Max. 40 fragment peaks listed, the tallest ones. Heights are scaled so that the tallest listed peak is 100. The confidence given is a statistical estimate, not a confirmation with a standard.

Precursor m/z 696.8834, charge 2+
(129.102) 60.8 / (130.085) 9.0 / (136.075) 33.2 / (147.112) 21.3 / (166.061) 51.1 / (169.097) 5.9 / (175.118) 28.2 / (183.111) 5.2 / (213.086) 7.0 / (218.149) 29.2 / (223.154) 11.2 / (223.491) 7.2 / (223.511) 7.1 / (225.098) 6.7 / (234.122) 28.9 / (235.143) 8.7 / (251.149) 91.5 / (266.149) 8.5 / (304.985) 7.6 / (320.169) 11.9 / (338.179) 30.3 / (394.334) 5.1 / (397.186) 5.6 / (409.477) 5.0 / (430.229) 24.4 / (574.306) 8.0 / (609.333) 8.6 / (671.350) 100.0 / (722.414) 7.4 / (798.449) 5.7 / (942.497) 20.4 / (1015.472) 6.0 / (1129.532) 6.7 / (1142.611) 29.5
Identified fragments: 147.112 is y1 +K, 574.306 is y5, 671.350 is y6 +P, 942.497 is y9 +TGL, 1142.611 is y11 +SI, 251.149 is b2 +IH, 338.179 is b3 +S, 609.333 is b6 +ITG, 722.414 is b7 +L, 129.102 is y1-H2O, 130.085 is y1-NH3, 320.169 is b3-H2O, 223.154 is a2, 169.097 is internal PA, 225.098 is internal HS, 266.149 is internal PPA, 397.186 is internal PPAM
Candidates, best first:
  IHSITGLPPAMQK (prob. 0.99)
Modifications: none
Molecular formula: C62H105N17O17S
Calculated mass: 1391.7595 Da
Mass error: -5.2 ppm
Intensity explained: 62%
Cleavages seen: 7 of 12
Protein: Ubiquitin domain-containing protein UBFD1 (Ubfd1, Q78JW9)
Position in protein: 173-185
Neutral mass: 1391.752 Da
Stretches of unproven order: I1-H2, T5-G6, P9-Q12

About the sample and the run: Species sampled: Mus musculus. Conditions of this sample: material: male germ cells; fraction: fraction 5. Proteins were subjected to digestion with trypsin. Instrument and fragmentation method: Q Exactive HF, HCD.